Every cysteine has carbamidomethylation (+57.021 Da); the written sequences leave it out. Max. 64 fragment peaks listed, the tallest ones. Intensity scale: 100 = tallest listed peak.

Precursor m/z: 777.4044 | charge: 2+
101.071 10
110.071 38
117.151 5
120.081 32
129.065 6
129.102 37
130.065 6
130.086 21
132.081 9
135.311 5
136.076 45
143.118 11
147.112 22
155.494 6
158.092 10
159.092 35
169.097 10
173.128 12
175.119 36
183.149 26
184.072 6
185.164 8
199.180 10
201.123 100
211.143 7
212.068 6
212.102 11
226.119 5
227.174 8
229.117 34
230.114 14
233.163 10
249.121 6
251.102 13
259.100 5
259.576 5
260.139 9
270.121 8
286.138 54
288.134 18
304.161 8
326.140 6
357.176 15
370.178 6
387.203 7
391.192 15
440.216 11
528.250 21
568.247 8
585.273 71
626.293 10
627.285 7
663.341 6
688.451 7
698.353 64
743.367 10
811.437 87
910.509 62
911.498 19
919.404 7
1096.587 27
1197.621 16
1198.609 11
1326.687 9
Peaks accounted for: none
Leading candidate: not identified

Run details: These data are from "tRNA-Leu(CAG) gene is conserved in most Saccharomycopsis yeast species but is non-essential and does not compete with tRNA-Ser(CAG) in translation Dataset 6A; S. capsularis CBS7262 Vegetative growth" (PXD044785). Biological source: Saccharomycopsis capsularis. Cells scraped from YPD agar; Preomics iST lysis, LysC/trypsin digestion, optional iST column fractionation; C18 nanoLC (60 min for fractions, 180 min for whole lysate) on Q Exactive, DDA top-12 HCD. Sample conditions: strain: CBS7262; material: cells; time: vegetative growth, 3 days; medium: YPD agar. Proteolytic enzyme: trypsin. Instrument used: Q Exactive. Fragmentation used: HCD.